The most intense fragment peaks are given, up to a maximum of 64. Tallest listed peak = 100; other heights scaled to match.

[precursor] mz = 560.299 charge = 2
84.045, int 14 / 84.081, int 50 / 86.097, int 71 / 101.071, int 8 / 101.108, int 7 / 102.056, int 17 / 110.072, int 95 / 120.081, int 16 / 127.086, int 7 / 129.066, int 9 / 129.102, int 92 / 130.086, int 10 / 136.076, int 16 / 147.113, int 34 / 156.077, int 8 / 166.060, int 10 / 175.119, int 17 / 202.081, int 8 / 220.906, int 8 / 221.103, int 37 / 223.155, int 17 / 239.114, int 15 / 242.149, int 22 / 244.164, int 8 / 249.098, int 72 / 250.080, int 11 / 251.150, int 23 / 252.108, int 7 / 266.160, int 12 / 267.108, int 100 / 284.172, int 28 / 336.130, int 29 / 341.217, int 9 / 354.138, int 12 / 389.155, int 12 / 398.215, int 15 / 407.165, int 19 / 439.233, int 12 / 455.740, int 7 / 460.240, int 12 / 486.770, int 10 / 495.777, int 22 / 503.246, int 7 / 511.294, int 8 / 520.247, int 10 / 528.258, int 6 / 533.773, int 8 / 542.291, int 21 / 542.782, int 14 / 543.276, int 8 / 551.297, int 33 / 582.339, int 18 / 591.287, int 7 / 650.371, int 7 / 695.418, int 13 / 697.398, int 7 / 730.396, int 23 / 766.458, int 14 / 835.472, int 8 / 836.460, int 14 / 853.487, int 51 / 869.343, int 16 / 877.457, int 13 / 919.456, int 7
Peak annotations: 147.113 y1 +K, 284.172 y2 +H, 398.215 y3 +N, 511.294 y4 +I, 582.339 y5 +A, 695.418 y6 +L, 766.458 y7 +A, 853.487 y8 +S, 495.777 y9²⁺ +H, 267.108 b2 +EH, 354.138 b3 +S, 129.102 y1-H2O, 130.086 y1-NH3, 266.160 y2-H2O, 835.472 y8-H2O, 836.460 y8-NH3, 486.770 y9-H2O²⁺, 249.098 b2-H2O, 336.130 b3-H2O, 407.165 b4-H2O, 520.247 b5-H2O, 591.287 b6-H2O, 102.056 a1, 239.114 a2, 551.297 precursor-H2O²⁺, 252.108 internal NH, 84.045 immonium E-H2O, 84.081 immonium K-NH3, 86.097 immonium L/I, 101.108 immonium K, 110.072 immonium H
Interpretation: EHSALAINHK
Chance of being right: 0.99
Close rivals: none found
PTMs: none
Formula: C48H78N16O15
Calculated mass: 1118.5833 Da
Matched intensity: 69%
Bond coverage: 9 of 9
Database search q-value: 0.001
Precursor neutral mass: 1118.583 Da
Cleavage: one end was not made by the enzyme

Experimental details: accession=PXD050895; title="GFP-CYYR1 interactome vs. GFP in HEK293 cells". The biological material was derived from Homo sapiens. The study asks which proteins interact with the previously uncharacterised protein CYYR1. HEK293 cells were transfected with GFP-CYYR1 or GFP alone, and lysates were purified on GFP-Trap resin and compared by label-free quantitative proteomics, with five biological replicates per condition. The sample: strain: HEK293; material: cell lysate; extract: GFP-Trap affinity pull-down. The enzyme used for digestion was trypsin. Recorded with HCD fragmentation (instrument: Q Exactive HF-X).